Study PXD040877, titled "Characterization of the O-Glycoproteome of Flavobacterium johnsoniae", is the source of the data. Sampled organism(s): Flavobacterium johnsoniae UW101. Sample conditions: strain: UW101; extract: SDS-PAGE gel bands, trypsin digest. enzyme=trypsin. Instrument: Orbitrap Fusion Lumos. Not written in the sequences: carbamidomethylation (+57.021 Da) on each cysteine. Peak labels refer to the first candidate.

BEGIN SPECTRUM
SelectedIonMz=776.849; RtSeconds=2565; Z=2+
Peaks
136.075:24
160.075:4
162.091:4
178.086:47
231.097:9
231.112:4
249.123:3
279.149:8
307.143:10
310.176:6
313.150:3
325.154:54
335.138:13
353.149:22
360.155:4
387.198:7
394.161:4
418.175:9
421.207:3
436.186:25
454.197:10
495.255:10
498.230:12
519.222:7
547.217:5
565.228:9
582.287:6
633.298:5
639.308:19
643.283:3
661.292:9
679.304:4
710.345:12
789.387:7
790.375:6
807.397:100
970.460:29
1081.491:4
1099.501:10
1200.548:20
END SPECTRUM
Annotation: immonium Y = 136.075; a1 = 178.086; int(TE) = 231.097; int(FT-H2O) = 231.112; int(FT) = 249.123; y2 = 310.176; int(PAGS) = 313.150; a2 = 325.154; b2-H2O = 335.138; b2 = 353.149; int(TEY) = 394.161; y3-NH3 = 421.207; b3-H2O = 436.186; b3 = 454.197; y4 = 495.255; int(PAGSGQ) = 498.230; b4-H2O = 565.228; y5 = 582.287; y6 = 639.308; y7 = 710.345; y8-H2O = 789.387; y8-NH3 = 790.375; y8 = 807.397; y9 = 970.460; y10-H2O = 1081.491; y10 = 1099.501; y11 = 1200.548
Best hit: [Acetyl]-YFTEYPAGSGQYK 85%
Molecular formula: C73H97N15O23
Calculated monoisotopic mass: 1551.6882 Da
Backbone bonds with an ion: 9 of 12
Species: Flavobacterium johnsoniae
Order not fixed by the main ion series: Y1-F2, G10-Q11, Y12-K13